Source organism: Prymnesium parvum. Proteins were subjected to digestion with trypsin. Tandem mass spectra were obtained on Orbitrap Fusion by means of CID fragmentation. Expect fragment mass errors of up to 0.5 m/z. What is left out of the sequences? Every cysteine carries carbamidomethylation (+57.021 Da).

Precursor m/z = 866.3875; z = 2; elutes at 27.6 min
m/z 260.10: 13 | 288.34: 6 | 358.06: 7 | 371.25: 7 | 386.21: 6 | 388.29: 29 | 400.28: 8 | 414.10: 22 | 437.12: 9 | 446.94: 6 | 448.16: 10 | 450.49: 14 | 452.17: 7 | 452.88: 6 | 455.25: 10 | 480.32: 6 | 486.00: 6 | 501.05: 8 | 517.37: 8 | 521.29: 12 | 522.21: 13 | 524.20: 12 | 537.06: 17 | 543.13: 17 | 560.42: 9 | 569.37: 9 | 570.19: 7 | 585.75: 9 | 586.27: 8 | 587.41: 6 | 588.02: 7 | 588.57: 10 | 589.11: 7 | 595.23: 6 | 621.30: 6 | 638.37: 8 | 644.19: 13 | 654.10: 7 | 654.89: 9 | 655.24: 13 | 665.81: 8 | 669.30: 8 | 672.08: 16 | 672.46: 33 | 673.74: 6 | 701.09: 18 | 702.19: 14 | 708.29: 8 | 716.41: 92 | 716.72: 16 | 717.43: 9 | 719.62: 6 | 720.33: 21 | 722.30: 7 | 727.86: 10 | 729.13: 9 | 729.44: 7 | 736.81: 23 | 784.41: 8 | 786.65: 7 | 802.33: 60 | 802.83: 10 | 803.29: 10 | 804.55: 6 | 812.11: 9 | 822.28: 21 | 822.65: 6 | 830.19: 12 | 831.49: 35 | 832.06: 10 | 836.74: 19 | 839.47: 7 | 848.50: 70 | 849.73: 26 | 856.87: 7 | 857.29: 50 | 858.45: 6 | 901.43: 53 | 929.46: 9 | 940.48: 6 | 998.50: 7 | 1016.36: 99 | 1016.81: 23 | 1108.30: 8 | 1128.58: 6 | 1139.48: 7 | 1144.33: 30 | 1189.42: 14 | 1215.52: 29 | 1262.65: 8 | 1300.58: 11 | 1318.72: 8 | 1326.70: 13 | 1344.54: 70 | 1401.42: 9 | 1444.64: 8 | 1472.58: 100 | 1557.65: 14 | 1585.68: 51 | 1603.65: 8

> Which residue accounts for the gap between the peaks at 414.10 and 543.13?
The gap is 129.03, which matches glutamate (E), residue mass 129.04.

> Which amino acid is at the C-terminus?
Lysine, written K.

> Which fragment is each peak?
1472.58 b16, 1016.36 b10, 716.41 y8, 1344.54 b14, 901.43 b9, 1585.68 b17, 857.29 precursor-H2O++, 831.49 y9, 672.46 b6, 1144.33 b12, 1215.52 b13, 388.29 y4, 414.10 b4, 543.13 b5, 1557.65 y17-H2O or a17, 1189.42 y13, 260.10 y2, 644.19 a6, 655.24 b6-NH3, 1300.58 y14-H2O, 588.57 y6, 1401.42 b15, 929.46 y10-NH3, 729.13 b7, 517.37 y5, 1318.72 y14, 371.25 y4-NH3, 998.50 b10-H2O, 654.10 b6-H2O, 386.21 a4, 595.23 y13++

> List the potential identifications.
RGAEEEGGDDGAAEGAIK
Match probability: 99%

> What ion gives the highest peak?
m/z 1472.58 is assigned as b16, that is, the first 16 residues (RGAEEEGGDDGAAEGA), charge 1+.

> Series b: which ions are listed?
b4, b5, b6, b7, b9, b10, b12, b13, b14, b15, b16 and b17.